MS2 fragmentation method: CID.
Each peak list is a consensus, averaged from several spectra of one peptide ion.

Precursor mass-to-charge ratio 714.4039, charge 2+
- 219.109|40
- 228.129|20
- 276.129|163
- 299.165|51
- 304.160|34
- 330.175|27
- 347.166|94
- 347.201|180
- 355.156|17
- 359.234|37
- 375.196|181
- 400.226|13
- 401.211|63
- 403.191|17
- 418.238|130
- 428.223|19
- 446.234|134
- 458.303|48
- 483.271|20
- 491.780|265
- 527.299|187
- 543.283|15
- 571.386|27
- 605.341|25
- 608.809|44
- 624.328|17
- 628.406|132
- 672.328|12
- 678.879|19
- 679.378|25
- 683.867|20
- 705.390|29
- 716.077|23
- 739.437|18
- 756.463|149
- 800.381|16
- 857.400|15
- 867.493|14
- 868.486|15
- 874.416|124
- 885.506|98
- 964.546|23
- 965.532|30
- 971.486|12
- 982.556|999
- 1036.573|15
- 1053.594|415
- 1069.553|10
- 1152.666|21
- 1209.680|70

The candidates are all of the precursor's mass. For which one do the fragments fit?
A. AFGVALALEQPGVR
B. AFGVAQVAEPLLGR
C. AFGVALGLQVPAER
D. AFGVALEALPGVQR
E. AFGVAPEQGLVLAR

E; AFGVAPEQGLVLAR. Matching the b and y ions to the spectrum gives 12 for A, 13 for B, 13 for C, 12 for D and 23 for E.

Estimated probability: 0.99
Peak labels: {"219.109": "b2", "228.129": "internal GVA", "276.129": "b3", "299.165": "internal QGL", "304.160": "internal FGV", "347.201": "a4", "355.156": "internal PEQ", "359.234": "y3", "375.196": "b4", "418.238": "a5", "428.223": "b5-H2O", "446.234": "b5", "458.303": "y4", "483.271": "y9-NH3++", "491.780": "y9++", "527.299": "y10++", "543.283": "b6", "571.386": "y5", "605.341": "y12++", "624.328": "internal PEQGLV", "628.406": "y6", "672.328": "b7", "678.879": "y13++", "679.378": "y13++ iso1", "705.390": "prec-H2O++", "739.437": "y7-NH3", "756.463": "y7", "800.381": "b8", "857.400": "b9", "867.493": "y8-H2O", "868.486": "y8-NH3", "885.506": "y8", "964.546": "y9-H2O", "965.532": "y9-NH3", "982.556": "y9", "1036.573": "y10-NH3", "1053.594": "y10", "1069.553": "b11", "1152.666": "y11", "1209.680": "y12"}